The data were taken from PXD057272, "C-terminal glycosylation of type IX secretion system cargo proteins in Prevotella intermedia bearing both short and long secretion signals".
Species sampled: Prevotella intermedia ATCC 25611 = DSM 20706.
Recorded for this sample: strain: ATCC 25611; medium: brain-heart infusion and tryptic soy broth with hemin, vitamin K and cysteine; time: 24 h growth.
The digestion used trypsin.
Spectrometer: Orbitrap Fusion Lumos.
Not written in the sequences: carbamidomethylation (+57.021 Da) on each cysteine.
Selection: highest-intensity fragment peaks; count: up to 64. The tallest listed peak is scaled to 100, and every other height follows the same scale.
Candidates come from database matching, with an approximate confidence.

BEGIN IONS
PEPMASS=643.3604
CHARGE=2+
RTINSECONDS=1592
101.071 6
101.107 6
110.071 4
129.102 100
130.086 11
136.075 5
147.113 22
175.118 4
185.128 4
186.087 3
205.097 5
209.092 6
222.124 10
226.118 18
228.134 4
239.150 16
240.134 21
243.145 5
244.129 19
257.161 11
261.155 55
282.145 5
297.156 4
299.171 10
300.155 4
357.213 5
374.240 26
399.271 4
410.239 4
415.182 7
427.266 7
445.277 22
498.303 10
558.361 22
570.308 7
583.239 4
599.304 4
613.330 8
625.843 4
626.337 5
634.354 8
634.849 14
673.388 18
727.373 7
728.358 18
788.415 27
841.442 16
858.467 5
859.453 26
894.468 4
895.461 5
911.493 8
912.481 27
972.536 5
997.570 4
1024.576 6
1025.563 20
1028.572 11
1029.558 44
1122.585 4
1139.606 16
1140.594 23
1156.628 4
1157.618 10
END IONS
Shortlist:
#1 KQGLAN[Deamidated]DIALNK (prob. 0.99)
Modifications: deamidation on N6; Molecular formula: C55H96N16O19; Share of listed intensity explained: 86%; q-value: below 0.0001; Precursor neutral mass: 1284.706 Da
Peak assignments:
147.113: y1
261.155: y2
374.240: y3
445.277: y4
558.361: y5
673.388: y6
788.415: y7
859.453: y8
972.536: y9
1029.558: y10
1157.618: y11
257.161: b2
427.266: b4
498.303: b5
613.330: b6
728.358: b7
841.442: b8
912.481: b9
1025.563: b10
1139.606: b11
570.308: b11++
129.102: y1-H2O
130.086: y1-NH3
243.145: y2-H2O
244.129: y2-NH3
357.213: y3-NH3
1140.594: y11-NH3
239.150: b2-H2O
240.134: b2-NH3
297.156: b3-NH3
410.239: b4-NH3
894.468: b9-H2O
1122.585: b11-NH3
101.107: a1
399.271: a4
997.570: a10
634.354: precursor-H2O++
634.849: precursor-NH3++
185.128: internal-LA
186.087: internal-QG
228.134: internal-LN
299.171: internal-QGL
300.155: internal-LAN[Deamidated]
415.182: internal-LAN[Deamidated]D
101.071: imm. Q